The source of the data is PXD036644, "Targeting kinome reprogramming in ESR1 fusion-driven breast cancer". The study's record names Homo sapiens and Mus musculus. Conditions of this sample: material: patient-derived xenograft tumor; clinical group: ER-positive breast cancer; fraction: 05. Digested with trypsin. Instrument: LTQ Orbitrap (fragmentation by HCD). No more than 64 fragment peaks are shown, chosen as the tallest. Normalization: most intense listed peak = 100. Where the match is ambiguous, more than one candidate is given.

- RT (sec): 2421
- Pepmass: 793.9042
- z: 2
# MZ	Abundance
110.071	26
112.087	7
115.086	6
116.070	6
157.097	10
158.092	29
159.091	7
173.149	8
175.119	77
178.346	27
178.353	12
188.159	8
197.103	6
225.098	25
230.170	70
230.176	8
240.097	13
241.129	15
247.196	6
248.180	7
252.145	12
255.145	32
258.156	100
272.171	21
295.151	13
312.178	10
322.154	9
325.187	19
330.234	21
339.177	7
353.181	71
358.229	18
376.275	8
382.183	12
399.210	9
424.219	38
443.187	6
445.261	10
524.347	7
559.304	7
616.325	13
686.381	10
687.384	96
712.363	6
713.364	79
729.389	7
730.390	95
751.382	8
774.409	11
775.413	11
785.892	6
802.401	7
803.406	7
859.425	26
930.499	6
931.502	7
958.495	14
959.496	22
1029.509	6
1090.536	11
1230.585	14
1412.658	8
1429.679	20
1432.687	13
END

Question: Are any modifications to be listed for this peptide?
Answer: The answer is yes: a TMT 6/10/11-plex tag on the N-terminus.

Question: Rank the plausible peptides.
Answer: [+229.1629]-QSNGWGVMVSHR (0.99)

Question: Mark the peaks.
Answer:
175.119: y1
312.178: y2
399.210: y3
358.229: b1
445.261: b2
559.304: b3
616.325: b4
802.401: b5
859.425: b6
958.495: b7
158.092: y1-NH3
295.151: y2-NH3
382.183: y3-NH3
330.234: a1
774.409: a5
930.499: a7
110.071: immonium H
112.087: immonium R-NH3
159.091: immonium W
230.170: intact tag

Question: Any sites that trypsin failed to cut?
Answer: None present.

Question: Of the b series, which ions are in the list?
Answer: b1, b2, b3, b4, b5, b6 and b7.

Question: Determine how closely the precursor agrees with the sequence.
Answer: Theoretical m/z 793.9066; mass error -3.0 ppm.